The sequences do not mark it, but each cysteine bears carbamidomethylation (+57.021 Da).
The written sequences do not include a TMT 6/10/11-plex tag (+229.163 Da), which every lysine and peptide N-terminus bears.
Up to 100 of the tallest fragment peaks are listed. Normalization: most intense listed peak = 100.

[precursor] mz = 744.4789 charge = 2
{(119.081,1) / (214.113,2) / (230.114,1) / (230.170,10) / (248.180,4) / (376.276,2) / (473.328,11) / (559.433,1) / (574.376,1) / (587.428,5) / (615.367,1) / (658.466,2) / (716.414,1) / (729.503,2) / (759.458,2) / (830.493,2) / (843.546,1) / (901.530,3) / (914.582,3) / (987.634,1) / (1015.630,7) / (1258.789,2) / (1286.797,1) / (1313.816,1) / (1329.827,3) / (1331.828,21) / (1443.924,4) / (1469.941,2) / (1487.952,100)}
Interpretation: KAAGGATPK [very strong, 99%]
Modified residues: only the fixed ones
Elemental formula: C58[13C]12H121N14[15N]3O17
Calculated monoisotopic mass: 1486.9440 Da
Error: -0.5 ppm
Share of listed intensity explained: 77%
Cleavages seen: 7 of 8
Observed mass: 1486.943 Da
Residues the ladder does not order: none
Peaks accounted for: 376.28 y1, 473.33 y2, 574.38 y3, 759.46 y6, 830.49 y7, 901.53 y8, 587.43 b1, 658.47 b2, 729.50 b3, 843.55 b5, 914.58 b6, 1015.63 b7, 559.43 a1, 987.63 a7, 1487.95 precursor, 230.11 internal GAT, 230.17 intact tag

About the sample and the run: The sample analysed here came from Homo sapiens. Sample details: material: esophageal biopsy; multiplexed: Barrett's esophagus, paired adjacent normal and non-Barrett's control biopsies. Proteins were digested with trypsin. The mass spectrometer used for acquisition was Q Exactive HF-X. The software merged each recognised isotope cluster into one peak at charge 1.